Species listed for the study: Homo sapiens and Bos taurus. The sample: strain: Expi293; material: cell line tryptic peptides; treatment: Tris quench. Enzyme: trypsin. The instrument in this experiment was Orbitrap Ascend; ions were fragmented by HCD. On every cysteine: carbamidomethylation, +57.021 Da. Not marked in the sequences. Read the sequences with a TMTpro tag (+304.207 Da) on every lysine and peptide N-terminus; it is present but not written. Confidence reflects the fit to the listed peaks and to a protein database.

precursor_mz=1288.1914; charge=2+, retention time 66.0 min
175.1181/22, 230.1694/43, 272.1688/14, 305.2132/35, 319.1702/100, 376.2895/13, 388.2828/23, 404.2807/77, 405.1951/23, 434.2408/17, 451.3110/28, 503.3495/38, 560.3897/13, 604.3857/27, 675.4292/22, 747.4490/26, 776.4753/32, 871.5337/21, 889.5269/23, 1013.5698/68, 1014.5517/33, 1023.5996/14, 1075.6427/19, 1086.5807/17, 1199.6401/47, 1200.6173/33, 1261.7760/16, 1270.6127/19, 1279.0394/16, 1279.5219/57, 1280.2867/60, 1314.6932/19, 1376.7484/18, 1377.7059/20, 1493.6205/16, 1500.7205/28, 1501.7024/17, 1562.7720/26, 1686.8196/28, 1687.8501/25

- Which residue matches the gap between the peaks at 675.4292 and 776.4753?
  Observed 101.0461, residue mass 101.0477, matched to threonine (T).

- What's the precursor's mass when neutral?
  2574.368 Da = 2 × (m/z − 1.00728).

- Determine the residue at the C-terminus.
  R = arginine.

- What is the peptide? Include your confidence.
  VVTATLWGEDADKFDGSR
Match confidence: 90%

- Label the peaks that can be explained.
    175.1181 y1
  319.1702 y3
  1013.5698 y6
  1199.6401 y8
  1500.7205 y11
  1686.8196 y12
  404.2807 b1
  503.3495 b2
  675.4292 b4
  776.4753 b5
  1075.6427 b7
  1376.7484 b10
  1562.7720 b12
  376.2895 a1
  305.2132 intact tag

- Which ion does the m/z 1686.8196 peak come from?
  m/z 1686.8196 is assigned as y12, that is, the last 12 residues (WGEDADKFDGSR), charge 1+.

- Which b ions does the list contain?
  b1, b2, b4, b5, b7, b10 and b12.

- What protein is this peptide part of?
  Replication protein A 70 kDa DNA-binding subunit (RPA1, P27694, Homo sapiens), residues 355 to 372.